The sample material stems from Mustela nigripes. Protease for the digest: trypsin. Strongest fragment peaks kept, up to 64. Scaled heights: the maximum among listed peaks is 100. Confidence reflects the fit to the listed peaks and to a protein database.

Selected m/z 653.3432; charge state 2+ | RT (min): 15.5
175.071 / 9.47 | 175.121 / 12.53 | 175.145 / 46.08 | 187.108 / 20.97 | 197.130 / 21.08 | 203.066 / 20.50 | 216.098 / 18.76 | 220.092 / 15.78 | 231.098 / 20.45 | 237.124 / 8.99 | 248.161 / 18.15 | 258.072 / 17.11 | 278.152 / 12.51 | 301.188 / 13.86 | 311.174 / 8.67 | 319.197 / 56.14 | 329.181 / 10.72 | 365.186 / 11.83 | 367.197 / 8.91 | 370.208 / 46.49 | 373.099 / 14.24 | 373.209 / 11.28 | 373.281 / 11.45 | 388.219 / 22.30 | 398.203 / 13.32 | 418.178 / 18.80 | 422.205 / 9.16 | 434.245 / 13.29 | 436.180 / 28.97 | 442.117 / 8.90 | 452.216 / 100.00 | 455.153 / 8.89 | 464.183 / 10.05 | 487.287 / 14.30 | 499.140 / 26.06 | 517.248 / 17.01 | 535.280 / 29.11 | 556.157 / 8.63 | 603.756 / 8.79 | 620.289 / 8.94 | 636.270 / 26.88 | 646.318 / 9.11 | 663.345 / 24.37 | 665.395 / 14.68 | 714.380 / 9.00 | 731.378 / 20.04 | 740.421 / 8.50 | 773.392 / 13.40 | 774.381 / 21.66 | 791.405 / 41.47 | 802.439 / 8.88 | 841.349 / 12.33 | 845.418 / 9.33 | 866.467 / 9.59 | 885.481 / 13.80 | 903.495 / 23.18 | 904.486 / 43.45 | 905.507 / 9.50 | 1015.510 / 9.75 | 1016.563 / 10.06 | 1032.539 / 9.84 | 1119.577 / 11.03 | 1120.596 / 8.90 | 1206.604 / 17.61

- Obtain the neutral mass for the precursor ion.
  The calculation (m/z − 1.00728) × 2 returns 1304.672 Da.

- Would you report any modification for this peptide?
  No modification to report.

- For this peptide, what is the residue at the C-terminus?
  K = lysine.

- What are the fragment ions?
  y2 +TK 248.161 | y3 +W 434.245 | y4 +T 535.280 | y5 +Q 663.345 | y6 +Q 791.405 | y7 +L 904.486 | y8 +Q 1032.539 | y9 +S 1119.577 | y10 +S 1206.604 | b2 +VS 187.108 | y5-17 646.318 | y6-18 773.392 | y6-17 774.381 | y8-17 1015.510 | internal-SQL 329.181 | internal-QLQ 370.208

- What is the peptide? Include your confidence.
  - VSSQLQQTWTK (prob. 0.99)

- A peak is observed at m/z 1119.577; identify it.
  m/z 1119.577 is y9: the last 9 residues (SQLQQTWTK), charge 1+.

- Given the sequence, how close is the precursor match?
  Error in ppm: -0.5 (calculated m/z 653.3435).

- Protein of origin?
  Fibrous sheath CABYR-binding protein (FSCB, A0A8U0RW20, Mustela putorius), residues 73 to 83.

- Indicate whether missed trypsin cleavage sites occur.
  Missed cleavages: none.